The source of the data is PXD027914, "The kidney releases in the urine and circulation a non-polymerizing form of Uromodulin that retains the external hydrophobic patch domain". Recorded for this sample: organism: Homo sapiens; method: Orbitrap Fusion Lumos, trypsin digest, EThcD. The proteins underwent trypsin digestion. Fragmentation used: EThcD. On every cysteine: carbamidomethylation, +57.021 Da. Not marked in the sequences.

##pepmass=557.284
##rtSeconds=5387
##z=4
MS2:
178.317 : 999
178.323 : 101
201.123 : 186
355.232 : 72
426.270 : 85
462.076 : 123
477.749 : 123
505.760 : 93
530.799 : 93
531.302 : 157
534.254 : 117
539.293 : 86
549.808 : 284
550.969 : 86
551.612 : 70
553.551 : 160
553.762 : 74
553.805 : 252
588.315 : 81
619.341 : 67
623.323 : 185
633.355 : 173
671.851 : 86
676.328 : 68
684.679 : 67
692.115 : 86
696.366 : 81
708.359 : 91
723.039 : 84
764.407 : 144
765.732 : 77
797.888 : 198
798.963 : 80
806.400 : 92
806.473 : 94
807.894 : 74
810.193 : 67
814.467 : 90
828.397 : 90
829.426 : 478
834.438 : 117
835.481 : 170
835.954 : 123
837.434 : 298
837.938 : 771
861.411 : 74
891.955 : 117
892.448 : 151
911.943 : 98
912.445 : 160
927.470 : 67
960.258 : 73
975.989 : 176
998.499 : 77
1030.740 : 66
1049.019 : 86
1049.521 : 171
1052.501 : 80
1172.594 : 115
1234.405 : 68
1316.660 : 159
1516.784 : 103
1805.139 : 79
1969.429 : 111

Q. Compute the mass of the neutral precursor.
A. Taking the proton mass 1.00728 off the m/z and then multiplying by 4 gives 2225.107 Da.

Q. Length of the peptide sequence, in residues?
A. Its length is 22 residues.

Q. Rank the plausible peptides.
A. STAKDIDKALDAAHAAADAWGK
Reliability: almost certain
Competing matches: n/a

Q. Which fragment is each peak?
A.
  530.799 c_10++
  588.315 c_11++
  633.355 c_6
  676.328 z_14++
  708.359 z_21+++
  797.888 z_16++
  834.438 c_17++
  891.955 c_18++
  911.943 z_18++
  912.445 z_18++ isotope
  927.470 c_19++
  975.989 z_19++
  1049.019 c_21++
  1049.521 c_21++ isotope
  1052.501 z_11

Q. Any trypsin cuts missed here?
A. Total missed: 2 (after K4 and K8).